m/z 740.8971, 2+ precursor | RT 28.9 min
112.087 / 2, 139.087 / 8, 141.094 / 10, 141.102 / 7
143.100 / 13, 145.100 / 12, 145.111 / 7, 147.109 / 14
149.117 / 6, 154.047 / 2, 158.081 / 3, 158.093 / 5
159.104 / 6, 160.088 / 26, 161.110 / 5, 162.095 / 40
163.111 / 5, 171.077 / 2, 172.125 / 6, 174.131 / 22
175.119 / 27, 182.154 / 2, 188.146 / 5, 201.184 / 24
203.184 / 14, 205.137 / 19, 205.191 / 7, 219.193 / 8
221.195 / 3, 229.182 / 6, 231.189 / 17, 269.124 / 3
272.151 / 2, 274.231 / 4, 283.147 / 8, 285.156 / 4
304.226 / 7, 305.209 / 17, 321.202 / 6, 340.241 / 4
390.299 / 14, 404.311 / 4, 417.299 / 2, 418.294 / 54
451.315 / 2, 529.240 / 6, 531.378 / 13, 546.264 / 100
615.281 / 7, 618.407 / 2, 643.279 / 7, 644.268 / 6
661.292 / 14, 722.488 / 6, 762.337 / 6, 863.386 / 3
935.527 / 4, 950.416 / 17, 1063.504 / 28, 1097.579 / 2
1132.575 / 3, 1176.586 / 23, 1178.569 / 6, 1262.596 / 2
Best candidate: [iTRAQ8plex]-IISTTN[Deamidated]GGQER 99%
Theoretical neutral mass: 1479.7836 Da | Precursor mass error: -2.7 ppm | Organism: Homo sapiens
Peaks accounted for: immonium R-NH3 at 112.087, y1-NH3 at 158.093, y1 at 175.119, a1 at 390.299, b1 at 418.294, y5-NH3 at 529.240, b2 at 531.378, y5 at 546.264, b3 at 618.407, y6-H2O at 643.279, y6-NH3 at 644.268, y6 at 661.292, y7 at 762.337, y8 at 863.386, b6 at 935.527, y9 at 950.416, y10 at 1063.504

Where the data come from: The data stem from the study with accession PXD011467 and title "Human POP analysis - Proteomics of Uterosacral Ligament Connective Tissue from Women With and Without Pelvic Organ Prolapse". The sample was prepared from Homo sapiens. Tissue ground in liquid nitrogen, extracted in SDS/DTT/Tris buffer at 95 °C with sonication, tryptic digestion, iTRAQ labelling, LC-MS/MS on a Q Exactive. Recorded for this sample: material: uterosacral ligament connective tissue. Proteolytic enzyme: trypsin. The peptides were measured on Q Exactive.